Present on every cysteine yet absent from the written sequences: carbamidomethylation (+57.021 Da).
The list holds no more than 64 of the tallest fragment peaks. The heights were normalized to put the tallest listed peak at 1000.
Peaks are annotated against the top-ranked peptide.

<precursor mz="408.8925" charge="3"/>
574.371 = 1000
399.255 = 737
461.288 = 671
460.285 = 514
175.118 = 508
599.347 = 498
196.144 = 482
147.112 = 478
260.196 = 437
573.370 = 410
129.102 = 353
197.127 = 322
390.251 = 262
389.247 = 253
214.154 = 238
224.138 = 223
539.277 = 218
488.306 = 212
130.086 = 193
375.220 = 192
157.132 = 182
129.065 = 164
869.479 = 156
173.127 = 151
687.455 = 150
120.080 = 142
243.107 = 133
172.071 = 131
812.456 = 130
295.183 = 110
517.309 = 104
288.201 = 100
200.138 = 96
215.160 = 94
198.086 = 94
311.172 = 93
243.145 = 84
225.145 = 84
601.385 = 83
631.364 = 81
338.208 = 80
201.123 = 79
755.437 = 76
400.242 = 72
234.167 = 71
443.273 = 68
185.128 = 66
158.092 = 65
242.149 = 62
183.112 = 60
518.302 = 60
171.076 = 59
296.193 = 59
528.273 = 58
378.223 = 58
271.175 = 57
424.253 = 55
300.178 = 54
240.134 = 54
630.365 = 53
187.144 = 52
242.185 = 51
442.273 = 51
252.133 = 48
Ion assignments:
- 175.118: y1
- 599.347: y5
- 300.178: y5²⁺
- 755.437: y7
- 378.223: y7²⁺
- 812.456: y8
- 869.479: y9
- 129.065: b2
- 243.107: b3
- 158.092: y1-NH3
What it could be: {"AGNLGGGVVT[-18.0106]IER": "55%", "AGNLGGGVVTIE[-18.0106]R": "30%"}
Protein match: Large ribosomal subunit protein eL22 (RPL22, P35268) | Species: Homo sapiens | Measured neutral mass: 1223.656 Da

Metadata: The sample was prepared from Homo sapiens. Peptides were produced with trypsin as the protease. Mass spectrometer Orbitrap Exploris 480, fragmentation HCD.